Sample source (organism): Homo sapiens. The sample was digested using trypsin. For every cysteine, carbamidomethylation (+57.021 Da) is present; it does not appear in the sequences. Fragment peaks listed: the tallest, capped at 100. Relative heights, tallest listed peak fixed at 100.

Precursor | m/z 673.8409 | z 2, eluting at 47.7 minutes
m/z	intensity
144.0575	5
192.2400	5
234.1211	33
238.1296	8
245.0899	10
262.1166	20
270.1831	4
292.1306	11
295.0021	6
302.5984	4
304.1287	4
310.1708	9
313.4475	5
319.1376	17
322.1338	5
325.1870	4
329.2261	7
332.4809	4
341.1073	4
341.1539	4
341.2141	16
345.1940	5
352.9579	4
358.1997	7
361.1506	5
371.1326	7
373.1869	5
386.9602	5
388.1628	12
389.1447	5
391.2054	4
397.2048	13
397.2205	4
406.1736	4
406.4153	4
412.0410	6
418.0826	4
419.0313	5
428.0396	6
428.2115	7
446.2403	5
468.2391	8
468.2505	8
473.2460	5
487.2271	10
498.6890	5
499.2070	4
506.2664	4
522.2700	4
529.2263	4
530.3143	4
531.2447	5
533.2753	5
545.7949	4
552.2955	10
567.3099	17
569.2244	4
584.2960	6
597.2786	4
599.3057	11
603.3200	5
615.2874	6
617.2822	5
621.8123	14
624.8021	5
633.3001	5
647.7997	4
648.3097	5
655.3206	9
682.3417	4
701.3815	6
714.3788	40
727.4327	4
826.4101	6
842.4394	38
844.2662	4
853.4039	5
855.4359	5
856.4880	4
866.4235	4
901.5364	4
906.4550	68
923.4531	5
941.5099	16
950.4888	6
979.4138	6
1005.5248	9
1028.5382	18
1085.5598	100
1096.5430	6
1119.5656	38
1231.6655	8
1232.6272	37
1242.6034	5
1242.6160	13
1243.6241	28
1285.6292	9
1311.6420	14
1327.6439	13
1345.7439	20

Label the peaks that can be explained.
1085.5598,y10
714.3788,y6
842.4394,y7
1232.6272,y11
234.1211,a2
262.1166,b2
1028.5382,y9
319.1376,b3
567.3099,y5
941.5099,y8
397.2048,y3
388.1628,b4-H2O
292.1306,internal FGS
245.0899,b2-NH3
487.2271,b5-H2O
310.1708,y2
468.2505,y4
615.2874,b6-H2O
950.4888,b9
389.1447,b4-NH3
446.2403,internal QFVA
633.3001,b6
406.1736,b4
506.2664,y9-NH3^2

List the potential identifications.
NFGSVQFVASYK
P(correct): 99%
Runners-up: none in contention

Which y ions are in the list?
y2, y3, y4, y5, y6, y7, y8, y9, y10 and y11.

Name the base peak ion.
Assignment for m/z 1085.5598: y10, i.e. the last 10 residues (GSVQFVASYK), charge 1+.